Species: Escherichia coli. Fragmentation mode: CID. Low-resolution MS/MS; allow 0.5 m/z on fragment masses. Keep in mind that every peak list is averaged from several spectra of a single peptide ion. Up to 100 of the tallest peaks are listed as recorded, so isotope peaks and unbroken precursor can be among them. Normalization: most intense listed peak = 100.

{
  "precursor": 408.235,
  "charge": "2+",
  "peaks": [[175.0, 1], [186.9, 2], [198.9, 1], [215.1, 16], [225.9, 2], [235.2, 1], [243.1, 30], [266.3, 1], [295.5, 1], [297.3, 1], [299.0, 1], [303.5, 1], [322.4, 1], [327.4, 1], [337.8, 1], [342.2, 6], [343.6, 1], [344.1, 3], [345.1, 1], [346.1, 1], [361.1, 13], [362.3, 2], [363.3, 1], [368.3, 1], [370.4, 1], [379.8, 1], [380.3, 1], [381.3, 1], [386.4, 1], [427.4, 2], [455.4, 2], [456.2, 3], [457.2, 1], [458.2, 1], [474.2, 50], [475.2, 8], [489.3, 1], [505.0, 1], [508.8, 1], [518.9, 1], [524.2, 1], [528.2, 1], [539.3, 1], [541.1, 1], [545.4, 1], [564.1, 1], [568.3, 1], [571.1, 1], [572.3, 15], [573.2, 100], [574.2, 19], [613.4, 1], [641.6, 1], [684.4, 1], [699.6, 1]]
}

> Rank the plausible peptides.
LEVIDAR [high, 98%]

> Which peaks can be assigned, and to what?
y3	361.1
y4	474.2
y5	573.2
b2	243.1
b3	342.2
y3-17	344.1
y4-18	456.2
a2	215.1
y3+i	362.3
y4+i	475.2
y5+i	574.2

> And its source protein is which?
AsmA family protein YicH (yicH, P31433), residues 256 to 262.